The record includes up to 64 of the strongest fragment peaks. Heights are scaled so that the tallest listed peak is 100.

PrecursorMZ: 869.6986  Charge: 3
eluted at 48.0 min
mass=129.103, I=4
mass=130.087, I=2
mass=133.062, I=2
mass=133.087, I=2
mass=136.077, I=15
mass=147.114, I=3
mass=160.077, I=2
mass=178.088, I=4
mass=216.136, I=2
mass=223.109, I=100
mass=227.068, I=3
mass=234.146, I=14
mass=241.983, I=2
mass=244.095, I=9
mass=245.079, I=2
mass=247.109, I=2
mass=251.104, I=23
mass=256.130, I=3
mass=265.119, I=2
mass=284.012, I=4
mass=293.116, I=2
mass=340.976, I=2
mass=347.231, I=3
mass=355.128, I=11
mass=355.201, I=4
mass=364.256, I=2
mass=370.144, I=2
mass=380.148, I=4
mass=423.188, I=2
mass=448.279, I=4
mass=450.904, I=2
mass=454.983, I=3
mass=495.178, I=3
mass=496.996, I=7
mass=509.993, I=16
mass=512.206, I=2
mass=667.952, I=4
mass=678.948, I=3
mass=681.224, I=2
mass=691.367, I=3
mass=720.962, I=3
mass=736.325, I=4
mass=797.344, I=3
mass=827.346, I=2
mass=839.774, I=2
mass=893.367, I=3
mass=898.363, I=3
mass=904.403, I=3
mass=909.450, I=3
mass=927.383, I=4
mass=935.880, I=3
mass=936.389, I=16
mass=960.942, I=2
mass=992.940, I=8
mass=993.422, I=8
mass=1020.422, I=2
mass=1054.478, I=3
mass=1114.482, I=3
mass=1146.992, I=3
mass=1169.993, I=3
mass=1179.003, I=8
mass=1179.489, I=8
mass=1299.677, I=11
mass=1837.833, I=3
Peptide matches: {"SYEDQLSMMSDHLC[Carbamidomethyl]SMN[Deamidated]ETLSK": "85%"}
Formula: C105H167N27O42S4; Precursor mass error: +3.6 ppm; Organism: Homo sapiens; Measured neutral mass: 2606.074 Da; Stretches of unproven order: S1-Y2, S7-M8, M9-E18
Peak identities: 147.114 -> y1; 234.146 -> y2; 347.231 -> y3; 448.279 -> y4; 827.346 -> y14++; 936.389 -> y16++; 992.940 -> y17++; 1114.482 -> y19++; 1179.003 -> y20++; 251.104 -> b2; 380.148 -> b3; 495.178 -> b4; 736.325 -> b6; 129.103 -> y1-H2O; 130.087 -> y1-NH3; 216.136 -> y2-H2O; 927.383 -> y16-H2O++; 1169.993 -> y20-H2O++; 223.109 -> a2; 227.068 -> int ED-H2O; 244.095 -> int DQ; 245.079 -> int ED; 265.119 -> int YE-CO; 293.116 -> int YE; 136.077 -> imm(Y)

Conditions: This one is from Homo sapiens. Digested with trypsin. Fragmentation | HCD.